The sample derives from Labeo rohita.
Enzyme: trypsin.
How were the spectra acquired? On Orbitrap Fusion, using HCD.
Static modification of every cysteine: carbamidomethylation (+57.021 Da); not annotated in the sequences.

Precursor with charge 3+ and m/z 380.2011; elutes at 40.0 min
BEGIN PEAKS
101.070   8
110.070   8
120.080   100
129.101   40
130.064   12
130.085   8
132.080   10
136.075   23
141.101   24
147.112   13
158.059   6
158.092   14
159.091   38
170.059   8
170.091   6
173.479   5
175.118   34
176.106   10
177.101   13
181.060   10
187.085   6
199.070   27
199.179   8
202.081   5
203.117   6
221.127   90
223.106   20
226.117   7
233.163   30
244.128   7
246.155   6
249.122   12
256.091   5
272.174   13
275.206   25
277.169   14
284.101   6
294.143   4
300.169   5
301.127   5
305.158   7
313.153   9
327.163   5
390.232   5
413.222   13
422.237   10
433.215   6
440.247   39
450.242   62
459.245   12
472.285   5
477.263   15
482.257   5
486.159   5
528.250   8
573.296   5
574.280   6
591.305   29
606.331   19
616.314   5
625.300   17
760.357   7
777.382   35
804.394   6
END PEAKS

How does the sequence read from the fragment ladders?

Neutral precursor mass: 1137.581 Da, from m/z 380.2011 at charge 3+.

Reading the y ions from the C-terminus, with water plus a proton (19.018) as the start:
y1 147.112: +128.094 = K
y2 275.206: +128.094 = K
y3 390.232: +115.026 = D
y4 477.263: +87.031 = S
y5 591.305: +114.042 = N
y6 777.382: +186.077 = W
Beyond the last y ion, up to the whole peptide (MH+): 361.21 = a gap, not read here

Result: [361.21]WNSDKK, incomplete where a mass is shown.

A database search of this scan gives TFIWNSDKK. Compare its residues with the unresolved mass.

361.21 = TFI (calculated 361.200)
Whole peptide: calculated 1137.582 Da, measured 1137.581.

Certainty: firm, 99%
Annotation: 120.080 immonium F, 129.101 y1-H2O, 130.085 y1-NH3, 147.112 y1, 159.091 immonium W, 221.127 a2, 249.122 b2, 275.206 y2, 390.232 y3, 477.263 y4, 573.296 y5-H2O, 574.280 y5-NH3, 591.305 y5, 760.357 y6-NH3, 777.382 y6